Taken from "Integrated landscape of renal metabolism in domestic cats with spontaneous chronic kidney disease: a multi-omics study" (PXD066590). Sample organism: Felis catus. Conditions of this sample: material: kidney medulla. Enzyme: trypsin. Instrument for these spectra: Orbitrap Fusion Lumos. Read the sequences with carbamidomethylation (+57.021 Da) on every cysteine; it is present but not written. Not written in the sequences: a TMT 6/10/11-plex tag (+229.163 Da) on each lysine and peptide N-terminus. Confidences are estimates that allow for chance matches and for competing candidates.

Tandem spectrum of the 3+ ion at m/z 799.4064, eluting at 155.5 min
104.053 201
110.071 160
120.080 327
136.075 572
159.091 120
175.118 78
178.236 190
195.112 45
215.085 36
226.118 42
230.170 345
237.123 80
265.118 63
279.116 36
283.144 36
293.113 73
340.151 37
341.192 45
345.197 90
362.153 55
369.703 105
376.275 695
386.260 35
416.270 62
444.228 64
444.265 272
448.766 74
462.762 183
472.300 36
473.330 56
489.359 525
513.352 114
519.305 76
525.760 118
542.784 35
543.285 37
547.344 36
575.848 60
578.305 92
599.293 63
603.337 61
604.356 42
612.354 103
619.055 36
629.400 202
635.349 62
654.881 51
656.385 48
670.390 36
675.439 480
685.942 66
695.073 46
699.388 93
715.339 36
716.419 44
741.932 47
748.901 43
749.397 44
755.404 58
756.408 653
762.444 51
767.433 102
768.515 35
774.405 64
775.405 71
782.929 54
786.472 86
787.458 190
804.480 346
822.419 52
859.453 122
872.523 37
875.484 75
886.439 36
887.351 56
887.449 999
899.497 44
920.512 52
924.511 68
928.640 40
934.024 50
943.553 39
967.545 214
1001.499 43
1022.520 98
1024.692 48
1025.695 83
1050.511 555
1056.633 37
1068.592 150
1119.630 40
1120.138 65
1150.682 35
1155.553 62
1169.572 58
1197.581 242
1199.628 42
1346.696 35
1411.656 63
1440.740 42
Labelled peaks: y1 +K (376.275); y2 +L (489.359); y3 +W (675.439); y4 +E (804.480); y5 +Y (967.545); y6 +T (1068.592); y7 +M (1199.628); y8 +F (1346.696); b1 +D (345.197); b2 +V (444.265); b4 +PA (612.354); b5 +S (699.388); b6 +G (756.408); b7 +M (887.449); b8 +Y (1050.511); b9 +F (1197.581); y4-H2O (786.472); y4-NH3 (787.458); b11-H2O (1411.656); a2 (416.270); a7 (859.453); a8 (1022.520); int(TY-CO) (237.123); int(TY) (265.118); int(FM) (279.116); int(YE) (293.113); imm. M (104.053); imm. F (120.080); imm. Y (136.075); imm. W (159.091); cleaved tag (230.170)
Proposed peptide: DVPASGMYFMTYEWLK, probability 99%
Formula: C107[13C]8H168N20[15N]2O29S2
Precursor error: -1.0 ppm
Intensity explained: 65%
Bond coverage: 14 of 15
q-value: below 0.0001
Species: Felis catus
Observed mass: 2395.197 Da
Stretches of unproven order: P3-A4